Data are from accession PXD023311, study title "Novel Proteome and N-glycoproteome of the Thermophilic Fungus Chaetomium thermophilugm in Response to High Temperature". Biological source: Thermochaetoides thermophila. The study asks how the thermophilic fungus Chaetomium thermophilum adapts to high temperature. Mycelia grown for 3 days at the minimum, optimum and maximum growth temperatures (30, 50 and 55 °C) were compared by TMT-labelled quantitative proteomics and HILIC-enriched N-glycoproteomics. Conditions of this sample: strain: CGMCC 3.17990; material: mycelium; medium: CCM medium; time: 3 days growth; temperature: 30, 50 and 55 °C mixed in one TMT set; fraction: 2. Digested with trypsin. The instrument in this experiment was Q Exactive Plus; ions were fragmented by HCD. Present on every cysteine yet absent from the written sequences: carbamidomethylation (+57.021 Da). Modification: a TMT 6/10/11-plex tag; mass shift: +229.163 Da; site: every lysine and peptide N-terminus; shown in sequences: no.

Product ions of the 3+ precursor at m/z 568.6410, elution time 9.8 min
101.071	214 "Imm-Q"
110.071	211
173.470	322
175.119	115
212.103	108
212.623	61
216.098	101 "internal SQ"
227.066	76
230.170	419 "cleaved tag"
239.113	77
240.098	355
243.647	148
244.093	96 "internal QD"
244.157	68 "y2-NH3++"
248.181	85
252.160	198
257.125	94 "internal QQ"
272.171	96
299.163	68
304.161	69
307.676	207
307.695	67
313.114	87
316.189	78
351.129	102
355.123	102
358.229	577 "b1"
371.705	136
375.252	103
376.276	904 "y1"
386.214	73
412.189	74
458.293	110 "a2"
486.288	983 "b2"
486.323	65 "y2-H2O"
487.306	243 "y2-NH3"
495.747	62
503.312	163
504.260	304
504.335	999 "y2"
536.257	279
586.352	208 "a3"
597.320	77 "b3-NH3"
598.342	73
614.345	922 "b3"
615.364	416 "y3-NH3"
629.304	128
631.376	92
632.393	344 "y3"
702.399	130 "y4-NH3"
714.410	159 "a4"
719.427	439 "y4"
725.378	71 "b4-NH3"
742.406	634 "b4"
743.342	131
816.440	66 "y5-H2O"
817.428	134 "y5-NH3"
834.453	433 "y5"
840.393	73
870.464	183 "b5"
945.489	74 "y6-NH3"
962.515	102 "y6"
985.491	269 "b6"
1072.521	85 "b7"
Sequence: QQQQQDSQQK [high]
Mods: only the fixed ones; Elemental formula: C64[13C]8H120N20[15N]2O25; Calculated mass: 1702.9004 Da; Error: +0.4 ppm; Matched intensity: 69%; Bond coverage: 9 of 9; Source protein: Maintenance of mitochondrial morphology protein 1 (MMM1, G0S538); Species: Chaetomium thermophilum; Precursor neutral mass: 1702.901 Da; Order not fixed by the main ion series: none